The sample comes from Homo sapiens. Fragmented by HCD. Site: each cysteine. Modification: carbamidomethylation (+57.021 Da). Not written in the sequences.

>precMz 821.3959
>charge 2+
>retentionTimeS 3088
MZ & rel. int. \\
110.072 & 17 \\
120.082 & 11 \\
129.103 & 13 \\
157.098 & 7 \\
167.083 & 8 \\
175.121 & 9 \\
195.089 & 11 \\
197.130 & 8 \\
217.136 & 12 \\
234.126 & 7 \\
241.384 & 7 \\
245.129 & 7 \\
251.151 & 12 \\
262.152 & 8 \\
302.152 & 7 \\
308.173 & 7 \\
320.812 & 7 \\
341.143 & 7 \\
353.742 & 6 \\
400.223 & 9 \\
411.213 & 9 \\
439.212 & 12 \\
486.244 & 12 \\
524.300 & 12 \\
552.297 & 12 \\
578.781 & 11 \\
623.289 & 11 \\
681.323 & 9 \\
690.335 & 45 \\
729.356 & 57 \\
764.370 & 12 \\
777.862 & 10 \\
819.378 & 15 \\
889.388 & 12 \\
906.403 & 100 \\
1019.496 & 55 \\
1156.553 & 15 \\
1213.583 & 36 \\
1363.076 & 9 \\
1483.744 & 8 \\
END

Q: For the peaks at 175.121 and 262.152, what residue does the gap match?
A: The interval measures 87.031 and matches serine (S), residue mass 87.032.

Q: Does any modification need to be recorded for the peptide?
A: No, there is none to report.

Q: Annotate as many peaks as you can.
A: 175.121 is y1 +R, 262.152 is y2 +S, 486.244 is y4 +SH, 690.335 is y6 +GF, 819.378 is y7 +E, 906.403 is y8 +S, 1019.496 is y9 +L, 1213.583 is y11 +GH, 729.356 is y13++ +PF, 623.289 is b6, 1156.553 is b11, 578.781 is b11++, 245.129 is y2-NH3, 889.388 is y8-NH3, 764.370 is y14-NH3++, 167.083 is b2-H2O, 411.213 is b4-H2O, 157.098 is a2, 195.089 is internal-GH, 251.151 is internal-HL, 302.152 is internal-PFG, 308.173 is internal-GHL, 439.212 is internal-PFGH, 552.297 is internal-PFGHL, 110.072 is imm. H, 120.082 is imm. F

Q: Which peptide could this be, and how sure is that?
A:
* PSPFGHLSEGFSHSR - almost certain

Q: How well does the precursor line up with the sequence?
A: The calculated m/z comes out at 821.3921, for an error of +4.7 ppm.

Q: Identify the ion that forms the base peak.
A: Peak m/z 906.403 -> y8: the last 8 residues (SEGFSHSR), charge 1+.